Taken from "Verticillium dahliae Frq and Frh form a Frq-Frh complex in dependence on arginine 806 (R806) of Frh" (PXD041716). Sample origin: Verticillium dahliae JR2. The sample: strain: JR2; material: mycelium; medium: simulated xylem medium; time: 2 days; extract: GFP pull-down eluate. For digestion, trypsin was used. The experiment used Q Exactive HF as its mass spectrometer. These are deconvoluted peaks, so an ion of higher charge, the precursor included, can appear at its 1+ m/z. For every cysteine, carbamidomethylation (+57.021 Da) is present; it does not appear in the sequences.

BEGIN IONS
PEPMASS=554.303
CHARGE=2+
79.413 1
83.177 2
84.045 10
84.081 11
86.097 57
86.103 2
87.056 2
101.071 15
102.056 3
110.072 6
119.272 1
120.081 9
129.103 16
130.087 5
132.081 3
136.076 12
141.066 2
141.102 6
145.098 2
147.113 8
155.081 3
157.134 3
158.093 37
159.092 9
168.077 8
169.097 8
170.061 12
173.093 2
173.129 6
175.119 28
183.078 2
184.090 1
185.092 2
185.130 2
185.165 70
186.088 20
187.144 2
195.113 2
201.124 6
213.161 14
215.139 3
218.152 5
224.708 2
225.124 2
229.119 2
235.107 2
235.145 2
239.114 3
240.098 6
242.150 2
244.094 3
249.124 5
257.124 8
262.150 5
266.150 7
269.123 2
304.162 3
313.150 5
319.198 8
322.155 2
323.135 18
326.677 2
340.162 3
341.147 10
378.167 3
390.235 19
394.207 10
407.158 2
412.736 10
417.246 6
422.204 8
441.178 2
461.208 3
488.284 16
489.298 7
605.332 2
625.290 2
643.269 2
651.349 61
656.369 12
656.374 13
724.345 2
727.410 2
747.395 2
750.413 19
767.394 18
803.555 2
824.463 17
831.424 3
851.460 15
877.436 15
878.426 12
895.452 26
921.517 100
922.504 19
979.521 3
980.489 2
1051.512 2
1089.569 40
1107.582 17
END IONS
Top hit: VIQDYVATAK
Confidence: near certain, 99%
Modifications: none; Molecular formula: C50H82N12O16; Calculated mass: 1106.5972 Da; Intensity explained: 33%; Bond coverage: 6 of 9; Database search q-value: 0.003; From protein: NADH:flavin oxidoreductase/NADH oxidase N-terminal domain-containing protein (BJF96_g4945, A0A2J8DC59); Protein positions: 150-159; Protein's organism: Verticillium dahliae; Neutral mass: 1106.591 Da
Peaks accounted for:
ion	m/z
y1	147.113
y2	218.152
y3	319.198
y4	390.235
y7	767.394
y8	895.452
b2	213.161
y1-18	129.103
y1-17	130.087
y2-17	201.124
y8-18	877.436
y8-17	878.426
a2	185.165
internal DYV	378.167
internal QDY	407.158
imm Q-17	84.045
imm K-17	84.081
imm L/I	86.097
imm Q	101.071
imm Y	136.076